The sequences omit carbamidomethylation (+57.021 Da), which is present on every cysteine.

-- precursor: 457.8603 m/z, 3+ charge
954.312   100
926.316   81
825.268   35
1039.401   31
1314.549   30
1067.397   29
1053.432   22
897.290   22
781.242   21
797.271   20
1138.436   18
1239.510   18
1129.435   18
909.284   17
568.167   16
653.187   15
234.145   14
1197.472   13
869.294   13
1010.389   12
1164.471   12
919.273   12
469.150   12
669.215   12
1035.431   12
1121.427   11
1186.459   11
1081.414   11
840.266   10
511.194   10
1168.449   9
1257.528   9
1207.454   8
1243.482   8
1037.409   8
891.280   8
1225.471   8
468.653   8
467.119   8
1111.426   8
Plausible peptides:
  GGGEQETQELASK with a calcium ion in place of two protons (+37.947 Da); the site is not settled, probability 90%
Taxon: Homo sapiens
Peak annotations:
954.312   100 = b9
926.316   81 = a9
825.268   35 = b8
1039.401   31 = a10
1314.549   30 = y12
1067.397   29 = b10
1053.432   22 = unknown
897.290   22 = unknown
781.242   21 = unknown
797.271   20 = a8
1138.436   18 = b11
1239.510   18 = y11-H2O
1129.435   18 = unknown
909.284   17 = unknown
568.167   16 = unknown
653.187   15 = unknown
234.145   14 = y2
1197.472   13 = a12
869.294   13 = unknown
1010.389   12 = unknown
1164.471   12 = unknown
919.273   12 = unknown
469.150   12 = unknown
669.215   12 = unknown
1035.431   12 = unknown
1121.427   11 = unknown
1186.459   11 = unknown
1081.414   11 = unknown
840.266   10 = unknown
511.194   10 = unknown
1168.449   9 = unknown
1257.528   9 = y11
1207.454   8 = b12-H2O
1243.482   8 = unknown
1037.409   8 = unknown
891.280   8 = unknown
1225.471   8 = b12
468.653   8 = unknown
467.119   8 = b5
1111.426   8 = unknown

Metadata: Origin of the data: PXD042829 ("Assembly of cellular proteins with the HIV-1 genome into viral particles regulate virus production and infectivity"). Sample source (organism): Homo sapiens. The sample: strain: Jurkat Flp-In T-REx; material: GFP-trap immunoprecipitate from cell lysate. Digestion enzyme: trypsin. Instrument of acquisition: Q Exactive. Fragment m/z values are singly charged equivalents where a charge could be assigned, and as recorded otherwise.